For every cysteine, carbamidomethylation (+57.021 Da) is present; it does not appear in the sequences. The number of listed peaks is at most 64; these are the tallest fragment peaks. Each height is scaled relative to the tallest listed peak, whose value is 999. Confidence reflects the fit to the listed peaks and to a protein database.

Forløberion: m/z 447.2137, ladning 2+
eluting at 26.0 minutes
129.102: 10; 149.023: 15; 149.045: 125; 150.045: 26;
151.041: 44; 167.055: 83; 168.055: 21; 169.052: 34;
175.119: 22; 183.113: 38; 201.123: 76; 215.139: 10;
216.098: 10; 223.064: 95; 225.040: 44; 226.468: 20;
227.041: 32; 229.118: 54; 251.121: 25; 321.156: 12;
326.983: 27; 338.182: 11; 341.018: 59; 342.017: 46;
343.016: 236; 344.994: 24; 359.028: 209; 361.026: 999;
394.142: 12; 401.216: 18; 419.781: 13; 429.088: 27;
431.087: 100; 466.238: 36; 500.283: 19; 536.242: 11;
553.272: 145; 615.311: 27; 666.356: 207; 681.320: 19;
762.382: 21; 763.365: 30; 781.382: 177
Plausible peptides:
1. MFDVPER	90%
Monoisotopic mass: 892.4113 Da | Error: +1.7 ppm | Explained intensity: 4% | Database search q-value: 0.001
Matched peaks: 175.119 [y1]; 251.121 [a2]; 394.142 [b3]; 401.216 [y3]; 500.283 [y4]; 615.311 [y5]; 762.382 [y6]

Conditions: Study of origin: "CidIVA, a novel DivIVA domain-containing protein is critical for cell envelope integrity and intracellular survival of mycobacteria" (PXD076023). The sample: organism: Mycobacterium smegmatis; material: cell lysate immunoprecipitate; treatment: anti-FLAG pull-down; time: 12 h growth. Cleavage enzyme: trypsin. Recorded with HCD fragmentation (instrument: orbitrap).